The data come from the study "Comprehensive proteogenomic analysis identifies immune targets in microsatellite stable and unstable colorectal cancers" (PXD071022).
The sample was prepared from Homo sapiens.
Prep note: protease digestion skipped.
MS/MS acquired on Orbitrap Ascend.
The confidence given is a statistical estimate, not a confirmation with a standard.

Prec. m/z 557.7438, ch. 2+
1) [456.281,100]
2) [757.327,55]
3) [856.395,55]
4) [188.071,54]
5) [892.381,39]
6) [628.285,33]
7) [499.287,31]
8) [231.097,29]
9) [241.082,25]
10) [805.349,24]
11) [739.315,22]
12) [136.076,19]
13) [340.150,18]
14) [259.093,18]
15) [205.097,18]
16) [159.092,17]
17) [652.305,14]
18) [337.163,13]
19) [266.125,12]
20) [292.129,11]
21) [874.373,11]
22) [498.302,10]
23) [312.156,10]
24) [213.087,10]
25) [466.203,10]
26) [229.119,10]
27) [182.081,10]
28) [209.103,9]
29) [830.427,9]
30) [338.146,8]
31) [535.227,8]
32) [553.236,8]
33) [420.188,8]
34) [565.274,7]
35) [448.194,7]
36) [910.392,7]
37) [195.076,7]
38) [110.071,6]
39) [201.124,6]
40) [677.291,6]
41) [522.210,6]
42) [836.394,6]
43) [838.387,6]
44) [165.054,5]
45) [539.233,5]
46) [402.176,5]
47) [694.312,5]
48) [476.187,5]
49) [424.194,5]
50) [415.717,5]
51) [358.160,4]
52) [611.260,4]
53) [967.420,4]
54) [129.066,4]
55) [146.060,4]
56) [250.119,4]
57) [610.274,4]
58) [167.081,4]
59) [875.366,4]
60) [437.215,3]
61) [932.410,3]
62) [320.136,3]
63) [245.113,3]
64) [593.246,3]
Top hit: EEVEAHQSW, almost certain, 99%
Modifications: none
Monoisotopic mass: 1113.4727 Da
Error: +0.3 ppm
Share of listed intensity explained: 57%
Bonds covered: 6 of 8
Source protein: Josephin-1 (JOSD1, Q15040)
Residues: 190-198
Species: Homo sapiens
Order taken from the database: A5-H6
Assigned peaks: 205.097 (y1) | 292.129 (y2) | 420.188 (y3) | 628.285 (y5) | 757.327 (y6) | 856.395 (y7) | 259.093 (b2) | 358.160 (b3) | 910.392 (b8) | 402.176 (y3-H2O) | 539.233 (y4-H2O) | 610.274 (y5-H2O) | 611.260 (y5-NH3) | 739.315 (y6-H2O) | 838.387 (y7-H2O) | 967.420 (y8-H2O) | 241.082 (b2-H2O) | 340.150 (b3-H2O) | 677.291 (b6-H2O) | 805.349 (b7-H2O) | 892.381 (b8-H2O) | 231.097 (a2) | 201.124 (int. EV-CO) | 209.103 (int. AH) | 229.119 (int. EV) | 266.125 (int. HQ) | 320.136 (int. EAH-H2O) | 337.163 (int. AHQ) | 338.146 (int. EAH) | 424.194 (int. AHQS) | 437.215 (int. VEAH) | 466.203 (int. EAHQ) | 110.071 (immonium H) | 159.092 (immonium W)